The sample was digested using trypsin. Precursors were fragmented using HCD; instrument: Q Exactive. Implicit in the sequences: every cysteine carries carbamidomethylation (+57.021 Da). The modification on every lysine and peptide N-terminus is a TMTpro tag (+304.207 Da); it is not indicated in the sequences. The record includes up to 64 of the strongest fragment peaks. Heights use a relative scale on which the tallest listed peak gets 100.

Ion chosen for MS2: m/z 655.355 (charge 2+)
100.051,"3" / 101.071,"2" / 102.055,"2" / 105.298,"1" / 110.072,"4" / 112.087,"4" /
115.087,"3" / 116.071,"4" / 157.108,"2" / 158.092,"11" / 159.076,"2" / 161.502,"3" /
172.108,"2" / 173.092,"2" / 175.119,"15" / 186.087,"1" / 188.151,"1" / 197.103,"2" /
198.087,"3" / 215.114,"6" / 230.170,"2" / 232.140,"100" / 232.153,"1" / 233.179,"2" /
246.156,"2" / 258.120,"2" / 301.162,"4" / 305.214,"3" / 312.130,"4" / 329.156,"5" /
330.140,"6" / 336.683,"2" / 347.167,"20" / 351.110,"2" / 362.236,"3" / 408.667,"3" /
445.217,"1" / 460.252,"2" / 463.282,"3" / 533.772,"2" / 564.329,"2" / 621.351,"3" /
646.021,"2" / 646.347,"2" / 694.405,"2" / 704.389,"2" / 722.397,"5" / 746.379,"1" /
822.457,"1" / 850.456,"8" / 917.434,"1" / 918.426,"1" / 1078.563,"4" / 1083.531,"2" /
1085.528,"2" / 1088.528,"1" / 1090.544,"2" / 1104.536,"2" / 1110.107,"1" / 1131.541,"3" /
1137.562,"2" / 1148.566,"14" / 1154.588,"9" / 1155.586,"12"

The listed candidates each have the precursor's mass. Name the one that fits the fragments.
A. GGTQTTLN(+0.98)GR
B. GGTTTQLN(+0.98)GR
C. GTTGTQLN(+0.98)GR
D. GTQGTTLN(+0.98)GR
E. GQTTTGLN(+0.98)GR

Candidate C: GTTGTQLN(+0.98)GR.

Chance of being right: 0.99
Peak assignments: 101.071 -> imm. Q | 112.087 -> imm. R-NH3 | 157.108 -> y1-H2O | 158.092 -> y1-NH3 | 159.076 -> int TG | 175.119 -> y1 | 215.114 -> y2-NH3 | 232.140 -> y2 | 305.214 -> cleaved tag | 329.156 -> y3-H2O | 330.140 -> y3-NH3 | 347.167 -> y3 | 362.236 -> b1 | 460.252 -> y4 | 463.282 -> b2 | 564.329 -> b3 | 621.351 -> b4 | 646.347 -> precursor-H2O++ | 694.405 -> a5 | 704.389 -> b5-H2O | 722.397 -> b5 | 746.379 -> y7 | 822.457 -> a6 | 850.456 -> b6 | 1078.563 -> b8